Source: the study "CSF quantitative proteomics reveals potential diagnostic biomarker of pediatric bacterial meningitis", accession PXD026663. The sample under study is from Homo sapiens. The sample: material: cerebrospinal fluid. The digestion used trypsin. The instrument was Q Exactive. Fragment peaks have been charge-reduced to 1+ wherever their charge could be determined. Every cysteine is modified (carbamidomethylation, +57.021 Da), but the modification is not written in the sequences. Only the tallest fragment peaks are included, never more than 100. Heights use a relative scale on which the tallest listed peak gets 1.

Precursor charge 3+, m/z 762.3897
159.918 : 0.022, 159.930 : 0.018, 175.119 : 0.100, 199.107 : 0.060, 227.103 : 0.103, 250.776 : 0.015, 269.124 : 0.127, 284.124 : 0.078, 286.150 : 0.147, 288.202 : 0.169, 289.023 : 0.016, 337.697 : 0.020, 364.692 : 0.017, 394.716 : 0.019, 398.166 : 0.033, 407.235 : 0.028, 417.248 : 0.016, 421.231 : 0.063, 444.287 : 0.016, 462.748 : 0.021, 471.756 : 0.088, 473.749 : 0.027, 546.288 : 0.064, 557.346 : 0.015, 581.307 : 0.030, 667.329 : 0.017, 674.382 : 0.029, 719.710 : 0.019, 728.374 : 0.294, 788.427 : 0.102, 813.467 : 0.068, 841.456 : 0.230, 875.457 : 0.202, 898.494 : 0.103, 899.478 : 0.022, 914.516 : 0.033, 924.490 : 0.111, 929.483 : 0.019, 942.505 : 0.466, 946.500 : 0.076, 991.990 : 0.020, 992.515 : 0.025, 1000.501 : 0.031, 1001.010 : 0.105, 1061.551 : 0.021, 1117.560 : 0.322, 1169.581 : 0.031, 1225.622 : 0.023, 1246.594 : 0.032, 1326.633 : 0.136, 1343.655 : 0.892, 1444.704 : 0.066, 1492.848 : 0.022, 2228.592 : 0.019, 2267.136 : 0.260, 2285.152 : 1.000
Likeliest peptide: ERPPTFLTPEGNASNKEELR
Match confidence: almost certain
Modified residues: none; Chemical formula: C98H157N29O34; Calculated mass: 2284.1448 Da; Precursor mass error: +1.1 ppm; Intensity explained: 87%; Protein: Neuronal cell adhesion molecule (NRCAM, Q92823); Protein positions: 265-284; Precursor neutral mass: 2284.147 Da
Labelled peaks: 175.119 [y1], 288.202 [y2], 417.248 [y3], 546.288 [y4], 674.382 [y5], 337.697 [y5^2], 788.427 [y6], 394.716 [y6^2], 875.457 [y7], 946.500 [y8], 473.749 [y8^2], 1117.560 [y10], 1246.594 [y11], 1343.655 [y12], 1444.704 [y13], 1000.501 [y18^2], 286.150 [b2], 581.307 [b5], 728.374 [b6], 364.692 [b6^2], 841.456 [b7], 421.231 [b7^2], 942.505 [b8], 471.756 [b8^2], 1225.622 [b11], 1326.633 [y12-17], 991.990 [y18-17^2], 269.124 [b2-17], 924.490 [b8-18], 462.748 [b8-18^2], 813.467 [a7], 2285.152 [parent], 199.107 [int(PT)], 227.103 [int(PE)], 284.124 [int(PEG)], 398.166 [int(PEGN)]